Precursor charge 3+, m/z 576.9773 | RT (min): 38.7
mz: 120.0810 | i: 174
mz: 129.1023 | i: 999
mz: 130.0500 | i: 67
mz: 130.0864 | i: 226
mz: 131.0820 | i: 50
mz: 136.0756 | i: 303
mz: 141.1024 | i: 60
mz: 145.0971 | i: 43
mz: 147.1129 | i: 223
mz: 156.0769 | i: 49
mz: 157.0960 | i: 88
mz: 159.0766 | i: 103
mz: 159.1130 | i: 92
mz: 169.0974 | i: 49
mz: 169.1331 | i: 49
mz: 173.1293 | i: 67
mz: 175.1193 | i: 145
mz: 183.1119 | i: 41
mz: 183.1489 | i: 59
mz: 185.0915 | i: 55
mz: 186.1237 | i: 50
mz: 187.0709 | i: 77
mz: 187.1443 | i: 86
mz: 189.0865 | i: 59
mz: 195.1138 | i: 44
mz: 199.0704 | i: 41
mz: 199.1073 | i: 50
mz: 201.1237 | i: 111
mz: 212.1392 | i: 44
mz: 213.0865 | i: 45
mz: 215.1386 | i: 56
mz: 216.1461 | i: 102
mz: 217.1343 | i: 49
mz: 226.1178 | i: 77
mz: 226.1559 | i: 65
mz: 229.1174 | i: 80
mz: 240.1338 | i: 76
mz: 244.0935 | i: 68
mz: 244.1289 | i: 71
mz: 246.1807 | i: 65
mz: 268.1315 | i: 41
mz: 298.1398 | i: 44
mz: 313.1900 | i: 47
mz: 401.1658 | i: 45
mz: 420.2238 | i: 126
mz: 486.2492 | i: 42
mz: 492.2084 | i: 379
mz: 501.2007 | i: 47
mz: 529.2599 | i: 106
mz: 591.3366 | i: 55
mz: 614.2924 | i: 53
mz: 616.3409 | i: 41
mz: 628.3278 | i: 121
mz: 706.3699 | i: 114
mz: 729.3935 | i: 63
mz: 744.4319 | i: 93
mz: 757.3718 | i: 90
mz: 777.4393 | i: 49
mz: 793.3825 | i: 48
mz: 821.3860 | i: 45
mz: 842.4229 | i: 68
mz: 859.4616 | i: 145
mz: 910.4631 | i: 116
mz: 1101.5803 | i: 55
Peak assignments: {"147.1129": "y1", "246.1807": "y2", "744.4319": "y6", "859.4616": "y7", "1101.5803": "y9", "729.3935": "y12^2+", "529.2599": "b5", "628.3278": "b6", "757.3718": "b7", "129.1023": "y1-18", "130.0864": "y1-17", "842.4229": "y7-17", "244.1289": "a3", "501.2007": "DNDR internal"}
Candidate sequences: {"DGVKEVEIDNDRIVK": "99%"}
PTMs: none
Molecular formula: C73H125N21O27
Calculated monoisotopic mass: 1727.9054 Da
Intensity explained: 38%
Cleavages seen: 8 of 14
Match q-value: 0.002
Neutral mass: 1727.910 Da
Order not fixed by the main ion series: D1-V3, K4-E5, N10-I13

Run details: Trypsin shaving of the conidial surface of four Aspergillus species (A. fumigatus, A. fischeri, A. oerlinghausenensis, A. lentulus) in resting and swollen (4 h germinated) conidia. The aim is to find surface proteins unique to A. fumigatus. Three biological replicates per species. Conditions of this sample: material: conidial surface peptides (trypsin shaving); medium: potato dextrose agar. The proteins were cleaved with trypsin. Spectrometer: Q Exactive HF.